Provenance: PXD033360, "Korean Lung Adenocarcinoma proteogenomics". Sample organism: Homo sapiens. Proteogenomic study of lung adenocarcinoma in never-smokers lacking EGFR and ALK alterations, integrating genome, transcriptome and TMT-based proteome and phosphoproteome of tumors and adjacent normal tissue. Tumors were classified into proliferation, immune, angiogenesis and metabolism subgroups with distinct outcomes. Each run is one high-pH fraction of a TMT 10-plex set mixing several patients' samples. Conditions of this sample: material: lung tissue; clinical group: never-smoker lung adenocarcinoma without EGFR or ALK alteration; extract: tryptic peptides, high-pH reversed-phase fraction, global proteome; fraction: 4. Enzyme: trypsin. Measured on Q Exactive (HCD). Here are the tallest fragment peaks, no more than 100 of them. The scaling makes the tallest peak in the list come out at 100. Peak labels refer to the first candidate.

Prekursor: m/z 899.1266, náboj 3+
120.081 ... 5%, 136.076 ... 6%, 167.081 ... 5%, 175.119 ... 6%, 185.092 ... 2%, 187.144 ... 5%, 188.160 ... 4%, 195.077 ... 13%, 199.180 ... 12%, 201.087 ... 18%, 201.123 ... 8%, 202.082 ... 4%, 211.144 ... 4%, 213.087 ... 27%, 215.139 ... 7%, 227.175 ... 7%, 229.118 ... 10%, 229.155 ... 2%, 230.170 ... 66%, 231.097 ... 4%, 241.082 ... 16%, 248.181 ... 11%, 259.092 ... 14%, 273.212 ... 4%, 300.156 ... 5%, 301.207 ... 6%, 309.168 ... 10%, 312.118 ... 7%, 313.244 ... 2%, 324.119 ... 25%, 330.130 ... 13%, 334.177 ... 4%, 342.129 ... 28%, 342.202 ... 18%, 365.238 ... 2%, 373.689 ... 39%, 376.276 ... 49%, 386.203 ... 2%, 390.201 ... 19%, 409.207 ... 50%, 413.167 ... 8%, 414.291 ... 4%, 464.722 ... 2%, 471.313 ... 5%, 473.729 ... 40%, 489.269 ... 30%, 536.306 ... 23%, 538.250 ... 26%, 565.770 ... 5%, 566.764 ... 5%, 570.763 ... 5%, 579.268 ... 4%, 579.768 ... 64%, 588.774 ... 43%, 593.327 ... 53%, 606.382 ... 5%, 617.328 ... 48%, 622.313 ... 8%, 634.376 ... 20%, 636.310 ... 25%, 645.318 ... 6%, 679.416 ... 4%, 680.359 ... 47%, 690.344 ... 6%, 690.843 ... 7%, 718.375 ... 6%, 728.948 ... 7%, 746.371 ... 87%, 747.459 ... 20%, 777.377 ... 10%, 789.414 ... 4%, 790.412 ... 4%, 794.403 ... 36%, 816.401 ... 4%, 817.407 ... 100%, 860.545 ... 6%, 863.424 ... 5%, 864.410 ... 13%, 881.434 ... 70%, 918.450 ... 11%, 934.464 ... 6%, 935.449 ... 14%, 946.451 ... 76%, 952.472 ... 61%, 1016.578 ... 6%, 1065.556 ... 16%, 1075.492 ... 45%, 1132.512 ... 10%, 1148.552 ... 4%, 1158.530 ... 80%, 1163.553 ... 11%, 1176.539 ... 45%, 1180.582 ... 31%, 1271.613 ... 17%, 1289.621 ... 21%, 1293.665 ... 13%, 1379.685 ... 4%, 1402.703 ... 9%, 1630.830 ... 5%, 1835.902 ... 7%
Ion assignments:
| m/z | ion |
|---|---|
| 376.276 | y1 |
| 536.306 | y2 |
| 593.327 | y3 |
| 680.359 | y4 |
| 794.403 | y5 |
| 881.434 | y6 |
| 952.472 | y7 |
| 1065.556 | y8 |
| 1180.582 | y9 |
| 1293.665 | y10 |
| 390.201 | b1 |
| 489.269 | b2 |
| 617.328 | b3 |
| 746.371 | b4 |
| 817.407 | b5 |
| 946.451 | b6 |
| 1075.492 | b7 |
| 1176.539 | b8 |
| 1289.621 | b9 |
| 1402.703 | b10 |
| 1630.830 | b12 |
| 777.377 | y5-NH3 |
| 863.424 | y6-H2O |
| 864.410 | y6-NH3 |
| 934.464 | y7-H2O |
| 935.449 | y7-NH3 |
| 1163.553 | y9-NH3 |
| 1158.530 | b8-H2O |
| 1271.613 | b9-H2O |
| 718.375 | a4 |
| 789.414 | a5 |
| 918.450 | a6 |
| 1148.552 | a8 |
| 187.144 | TL-CO internal |
| 199.180 | LL-CO internal |
| 201.087 | EA internal |
| 201.123 | ID-CO internal |
| 202.082 | SN internal |
| 213.087 | ET-H2O internal |
| 215.139 | TL internal |
| 227.175 | LL internal |
| 229.118 | ID internal |
| 231.097 | ET internal |
| 241.082 | EE-H2O internal |
| 259.092 | EE internal |
| 300.156 | DIA internal |
| 312.118 | EAE-H2O internal |
| 330.130 | EAE internal |
| 342.202 | LID internal |
| 386.203 | IASN internal |
| 230.170 | tag ion |
| 790.412 | a5 M+1 |
Sequence: [TMT6plex]-C[Carbamidomethyl]VQEAEETLLIDIASNSGC[Carbamidomethyl]K[TMT6plex]
Estimated confidence: 99%
Mods: a TMT 6/10/11-plex tag on the N-terminus, carbamidomethylation on C1, carbamidomethylation on C19 and a TMT 6/10/11-plex tag on K20 | Molecular formula: C107[13C]8H193N27[15N]2O40S2 | Mass error: -1.1 ppm | Explained intensity: 69% | Bond coverage: 19 of 19 | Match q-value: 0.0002 | Protein match: Inositol polyphosphate 5-phosphatase OCRL (OCRL, Q01968) | Protein positions: 64-83 | Neutral mass: 2694.358 Da